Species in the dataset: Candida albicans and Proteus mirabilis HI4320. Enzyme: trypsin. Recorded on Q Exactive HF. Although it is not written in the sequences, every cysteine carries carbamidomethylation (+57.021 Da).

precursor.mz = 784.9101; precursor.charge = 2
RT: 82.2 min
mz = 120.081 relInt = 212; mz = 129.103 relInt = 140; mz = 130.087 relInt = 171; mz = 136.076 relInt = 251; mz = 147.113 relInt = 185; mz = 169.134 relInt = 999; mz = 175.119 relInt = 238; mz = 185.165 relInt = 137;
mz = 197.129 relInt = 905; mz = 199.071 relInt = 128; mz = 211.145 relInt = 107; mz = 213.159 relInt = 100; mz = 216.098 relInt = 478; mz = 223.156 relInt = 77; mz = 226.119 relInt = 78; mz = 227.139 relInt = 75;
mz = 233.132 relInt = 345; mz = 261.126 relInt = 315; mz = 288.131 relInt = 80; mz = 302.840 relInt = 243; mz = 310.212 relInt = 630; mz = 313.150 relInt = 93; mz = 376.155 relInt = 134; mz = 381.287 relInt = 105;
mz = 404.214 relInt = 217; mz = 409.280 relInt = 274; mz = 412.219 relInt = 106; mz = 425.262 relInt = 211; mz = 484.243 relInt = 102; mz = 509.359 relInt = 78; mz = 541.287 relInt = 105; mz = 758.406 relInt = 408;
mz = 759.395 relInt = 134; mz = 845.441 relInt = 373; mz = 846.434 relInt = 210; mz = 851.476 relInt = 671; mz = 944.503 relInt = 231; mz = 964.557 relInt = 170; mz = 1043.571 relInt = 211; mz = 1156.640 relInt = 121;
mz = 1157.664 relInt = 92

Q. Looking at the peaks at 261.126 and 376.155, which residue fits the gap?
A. Peak-to-peak difference 115.029; matches aspartate (D), residue mass 115.027.

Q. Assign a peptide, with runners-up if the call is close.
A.
1. M(ox)IDTQLPLTDLHR (0.99)

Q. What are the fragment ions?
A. y1 = 175.12, y3 = 425.26, y7 = 851.48, y8 = 964.56, b2 = 261.13, b3 = 376.16, b2-64 = 197.13, a2 = 233.13

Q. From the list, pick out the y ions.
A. y1, y3, y7 and y8.

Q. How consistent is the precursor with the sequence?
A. With a calculated m/z of 784.9087, the error comes to +1.8 ppm.